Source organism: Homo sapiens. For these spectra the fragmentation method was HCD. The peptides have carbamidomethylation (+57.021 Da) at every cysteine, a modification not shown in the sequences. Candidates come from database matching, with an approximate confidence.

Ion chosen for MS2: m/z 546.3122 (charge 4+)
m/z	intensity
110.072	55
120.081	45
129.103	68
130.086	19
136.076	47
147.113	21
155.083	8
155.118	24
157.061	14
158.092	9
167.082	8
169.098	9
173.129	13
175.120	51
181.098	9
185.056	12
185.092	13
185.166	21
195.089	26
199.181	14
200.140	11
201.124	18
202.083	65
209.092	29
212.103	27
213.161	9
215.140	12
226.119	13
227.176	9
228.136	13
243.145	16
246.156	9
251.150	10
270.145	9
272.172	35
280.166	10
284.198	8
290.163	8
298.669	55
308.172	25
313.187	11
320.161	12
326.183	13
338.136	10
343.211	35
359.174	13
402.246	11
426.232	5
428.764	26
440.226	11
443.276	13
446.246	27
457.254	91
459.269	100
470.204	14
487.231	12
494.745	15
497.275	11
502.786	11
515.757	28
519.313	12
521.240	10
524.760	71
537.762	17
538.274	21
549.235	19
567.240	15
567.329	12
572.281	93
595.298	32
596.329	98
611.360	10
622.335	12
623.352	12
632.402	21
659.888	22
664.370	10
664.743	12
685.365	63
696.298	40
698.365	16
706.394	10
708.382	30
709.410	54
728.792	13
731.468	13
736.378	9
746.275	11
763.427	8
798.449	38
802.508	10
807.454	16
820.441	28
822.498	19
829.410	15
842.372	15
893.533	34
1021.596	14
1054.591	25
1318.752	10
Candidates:
#1 SNLGHLNKPSIQALIHGLNR	confident
Modified residues: none
Chemical formula: C95H160N32O27
Backbone bonds with an ion: 14 of 19
Interpreted peaks: imm(H) at 110.072; y1-NH3 at 158.092; y1 at 175.120; b2-NH3 at 185.056; b2 at 202.083; y5(2+) at 298.669; LGH internal at 308.172; KPS internal at 313.187; y3 at 402.246; y4 at 459.269; PSIQA internal at 497.275; y9-NH3(2+) at 502.786; y5 at 596.329; y11(2+) at 611.360; b6 at 622.335; y17(3+) at 623.352; y12(2+) at 659.888; a7 at 708.382; y6 at 709.410; b7 at 736.378; y7 at 822.498; y8 at 893.533; y9 at 1021.596; y12 at 1318.752
Probable co-eluting peptide: EPEPNFQLLDNPAR (3+), giving y2 at 246.156; y3 at 343.211; y4 at 457.254; b5 at 567.240; y5 at 572.281; y6 at 685.365; y7 at 798.449; b7 at 842.372